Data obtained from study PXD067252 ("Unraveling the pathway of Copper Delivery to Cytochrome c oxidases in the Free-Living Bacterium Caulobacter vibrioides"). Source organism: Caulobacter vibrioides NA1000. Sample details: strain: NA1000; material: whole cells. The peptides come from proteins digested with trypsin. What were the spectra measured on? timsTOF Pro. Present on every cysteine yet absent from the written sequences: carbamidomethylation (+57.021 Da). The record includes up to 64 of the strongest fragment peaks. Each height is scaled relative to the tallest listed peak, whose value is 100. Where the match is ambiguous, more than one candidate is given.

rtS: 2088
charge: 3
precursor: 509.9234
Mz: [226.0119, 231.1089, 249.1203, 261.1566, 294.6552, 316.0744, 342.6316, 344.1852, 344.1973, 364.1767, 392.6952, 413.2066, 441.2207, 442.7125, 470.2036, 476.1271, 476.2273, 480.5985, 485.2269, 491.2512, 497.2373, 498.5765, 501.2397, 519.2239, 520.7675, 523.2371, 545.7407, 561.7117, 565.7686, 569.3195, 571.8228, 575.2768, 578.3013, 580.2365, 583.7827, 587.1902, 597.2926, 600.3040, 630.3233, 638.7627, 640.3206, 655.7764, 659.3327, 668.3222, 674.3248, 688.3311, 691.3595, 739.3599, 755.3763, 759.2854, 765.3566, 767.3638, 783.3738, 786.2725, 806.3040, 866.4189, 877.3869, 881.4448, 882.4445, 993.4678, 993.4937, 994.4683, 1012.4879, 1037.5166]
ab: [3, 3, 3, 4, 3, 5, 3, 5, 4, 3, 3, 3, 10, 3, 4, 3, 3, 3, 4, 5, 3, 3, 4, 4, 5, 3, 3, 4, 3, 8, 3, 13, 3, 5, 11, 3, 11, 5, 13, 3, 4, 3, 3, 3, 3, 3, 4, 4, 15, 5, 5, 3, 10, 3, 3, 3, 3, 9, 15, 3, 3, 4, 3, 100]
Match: FTLEPGQADKWVH
P(correct): 0.99
Modified residues: none
Chemical formula: C71H102N18O20
Precursor mass error: -2.2 ppm
Bonds covered: 6 of 12
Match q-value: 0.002
From protein: DUF3052 domain-containing protein (CCNA_02657, A0A0H3CB58)
Protein positions: 61-73
Organism: Caulobacter vibrioides
Specificity: one end was not made by the enzyme
Residues the ladder does not order: F1-T2, P5-Q7, A8-D9, W11-H13
Peak identities: 1037.5166 = y9; 755.3763 = y6; 575.2768 = y10-NH3 2+; 597.2926 = PGQADK internal; 583.7827 = y10 2+; 441.2207 = y3; 569.3195 = y4; 491.2512 = b4; 640.3206 = y11 2+; 501.2397 = ADKW internal; 344.1973 = b3-H2O; 866.4189 = y7-NH3; 231.1089 = b2-H2O; 249.1203 = b2